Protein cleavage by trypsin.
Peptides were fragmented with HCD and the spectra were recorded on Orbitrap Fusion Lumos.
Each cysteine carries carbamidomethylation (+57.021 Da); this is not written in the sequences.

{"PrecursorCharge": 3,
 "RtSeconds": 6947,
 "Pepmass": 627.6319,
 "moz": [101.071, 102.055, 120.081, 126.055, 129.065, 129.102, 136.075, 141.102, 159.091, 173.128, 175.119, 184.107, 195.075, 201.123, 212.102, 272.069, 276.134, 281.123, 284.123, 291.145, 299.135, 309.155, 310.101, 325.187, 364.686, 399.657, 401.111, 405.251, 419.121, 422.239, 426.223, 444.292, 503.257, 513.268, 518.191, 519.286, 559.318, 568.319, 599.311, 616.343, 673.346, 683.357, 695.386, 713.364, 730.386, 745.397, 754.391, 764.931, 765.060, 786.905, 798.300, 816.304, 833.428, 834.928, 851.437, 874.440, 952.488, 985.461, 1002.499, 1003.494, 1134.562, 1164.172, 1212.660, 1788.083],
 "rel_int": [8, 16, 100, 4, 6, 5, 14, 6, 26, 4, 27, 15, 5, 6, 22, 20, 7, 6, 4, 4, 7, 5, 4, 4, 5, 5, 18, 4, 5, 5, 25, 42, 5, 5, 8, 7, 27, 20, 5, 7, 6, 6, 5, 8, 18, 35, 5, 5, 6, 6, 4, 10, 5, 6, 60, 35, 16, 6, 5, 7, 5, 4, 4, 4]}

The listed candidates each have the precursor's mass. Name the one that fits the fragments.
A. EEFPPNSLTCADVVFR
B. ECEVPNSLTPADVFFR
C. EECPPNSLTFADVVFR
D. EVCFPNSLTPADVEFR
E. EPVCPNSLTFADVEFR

Choose B, ECEVPNSLTPADVFFR.

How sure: 0.99
Interpreted peaks: 102.055 a1, 120.081 imm. F, 173.128 int SL-CO, 175.119 y1, 201.123 int SL, 272.069 b2-H2O, 281.123 int PNS-H2O, 284.123 int PAD, 299.135 int PNS, 401.111 b3-H2O, 419.121 b3, 426.223 y7^2, 513.268 int PNSLT, 518.191 b4, 568.319 y4, 673.346 y12-H2O^2, 683.357 y5, 754.391 y6, 798.300 b7-H2O, 816.304 b7, 833.428 y7-H2O, 851.437 y7, 952.488 y8
Likely co-fragmented peptide: NPPPPINFQEWDGLVR (3+, m/z 626.99): 212.102 b2, 309.155 b3, 444.292 y4, 503.257 b5, 559.318 y5, 616.343 b6, 730.386 b7, 745.397 y6, 874.440 y7, 1002.499 y8, 1134.562 b10